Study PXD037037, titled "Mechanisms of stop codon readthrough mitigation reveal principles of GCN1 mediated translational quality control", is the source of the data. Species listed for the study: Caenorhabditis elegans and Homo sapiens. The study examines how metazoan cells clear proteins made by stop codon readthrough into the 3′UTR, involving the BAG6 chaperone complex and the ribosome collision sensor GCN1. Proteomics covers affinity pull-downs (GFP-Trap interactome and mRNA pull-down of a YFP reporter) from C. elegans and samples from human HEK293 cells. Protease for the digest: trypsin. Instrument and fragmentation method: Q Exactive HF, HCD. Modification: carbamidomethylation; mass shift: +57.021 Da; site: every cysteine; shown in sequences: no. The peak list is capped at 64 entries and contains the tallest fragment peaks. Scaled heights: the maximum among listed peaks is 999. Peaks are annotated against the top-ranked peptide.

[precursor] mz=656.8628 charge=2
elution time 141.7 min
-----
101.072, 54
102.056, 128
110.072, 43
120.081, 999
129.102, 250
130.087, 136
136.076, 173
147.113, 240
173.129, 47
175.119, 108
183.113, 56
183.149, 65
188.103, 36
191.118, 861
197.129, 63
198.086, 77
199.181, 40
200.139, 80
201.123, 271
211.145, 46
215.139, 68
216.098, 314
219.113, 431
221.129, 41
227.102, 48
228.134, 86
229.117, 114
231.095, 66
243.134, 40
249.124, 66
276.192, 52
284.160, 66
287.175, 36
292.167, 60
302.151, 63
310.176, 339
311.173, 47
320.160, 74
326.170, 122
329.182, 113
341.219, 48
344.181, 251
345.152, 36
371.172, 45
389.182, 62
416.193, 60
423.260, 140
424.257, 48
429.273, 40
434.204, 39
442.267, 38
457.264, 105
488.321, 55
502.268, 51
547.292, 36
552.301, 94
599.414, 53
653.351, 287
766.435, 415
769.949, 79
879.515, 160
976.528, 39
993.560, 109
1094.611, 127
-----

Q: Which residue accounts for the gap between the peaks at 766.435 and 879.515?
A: The separation is 113.080, consistent with leucine or isoleucine (L/I) at residue mass 113.084.

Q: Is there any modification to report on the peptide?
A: No, none to report.

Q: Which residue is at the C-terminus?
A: K, that is, lysine.

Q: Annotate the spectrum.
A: 147.11 y1 +K, 310.18 y2 +Y, 423.26 y3 +I, 552.30 y4 +E, 653.35 y5 +T, 766.44 y6 +L, 879.52 y7 +I, 993.56 y8 +N, 1094.61 y9 +T, 219.11 b2 +AF, 320.16 b3 +T, 434.20 b4 +N, 547.29 b5 +I, 129.10 y1-H2O, 130.09 y1-NH3, 976.53 y8-NH3, 302.15 b3-H2O, 416.19 b4-H2O, 191.12 a2, 292.17 a3, 188.10 internal TN-CO, 197.13 internal LT-H2O, 198.09 internal TN-H2O, 200.14 internal NI-CO, 215.14 internal LT, 216.10 internal TN, 221.13 internal FT-CO, 228.13 internal NI, 243.13 internal EI, 249.12 internal FT, 311.17 internal TNI-H2O, 326.17 internal LTE-H2O, 329.18 internal TNI, 341.22 internal NIL, 344.18 internal LTE, 442.27 internal TNIL, 457.26 internal ILTE, 102.06 imm. E, 120.08 imm. F, 136.08 imm. Y

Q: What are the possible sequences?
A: AFTNILTEIYK - 0.99

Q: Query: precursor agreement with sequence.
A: The theoretical m/z is 656.8610, which gives an error of +2.7 ppm.